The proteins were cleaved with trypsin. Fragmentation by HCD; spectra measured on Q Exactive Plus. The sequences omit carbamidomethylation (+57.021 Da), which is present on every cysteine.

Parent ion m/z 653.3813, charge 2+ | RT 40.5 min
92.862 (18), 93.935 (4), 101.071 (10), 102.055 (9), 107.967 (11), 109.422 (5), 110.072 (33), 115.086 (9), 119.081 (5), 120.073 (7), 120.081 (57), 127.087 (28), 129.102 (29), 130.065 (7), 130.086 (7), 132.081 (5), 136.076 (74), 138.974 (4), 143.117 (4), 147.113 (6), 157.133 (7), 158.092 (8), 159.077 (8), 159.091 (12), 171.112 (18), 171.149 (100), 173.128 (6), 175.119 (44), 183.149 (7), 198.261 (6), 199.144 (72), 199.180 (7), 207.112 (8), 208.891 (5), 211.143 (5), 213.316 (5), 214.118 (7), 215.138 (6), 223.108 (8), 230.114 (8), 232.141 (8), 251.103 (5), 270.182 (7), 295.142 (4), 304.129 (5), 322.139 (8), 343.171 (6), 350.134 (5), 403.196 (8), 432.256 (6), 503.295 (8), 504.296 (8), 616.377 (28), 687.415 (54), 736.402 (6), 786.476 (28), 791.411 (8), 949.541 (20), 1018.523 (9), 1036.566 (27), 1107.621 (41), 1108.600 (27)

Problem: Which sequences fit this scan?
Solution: VVASYAVLASLGR (0.95)

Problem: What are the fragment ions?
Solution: 136.08 [imm. Y], 143.12 [internal VA-CO], 158.09 [y1-NH3], 159.08 [internal AS], 171.11 [internal VA], 171.15 [a2], 175.12 [y1], 199.14 [b2], 223.11 [internal SY-CO], 232.14 [y2], 251.10 [internal SY], 270.18 [b3], 304.13 [internal ASY-H2O], 322.14 [internal ASY], 432.26 [y4], 503.30 [y5], 616.38 [y6], 786.48 [y8], 949.54 [y9], 1036.57 [y10], 1107.62 [y11]

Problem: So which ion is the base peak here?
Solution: What appears at m/z 171.149 is a2, namely the first 2 residues (VV), charge 1+, minus CO.

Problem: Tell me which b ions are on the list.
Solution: b2 and b3.

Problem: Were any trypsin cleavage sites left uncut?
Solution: None present.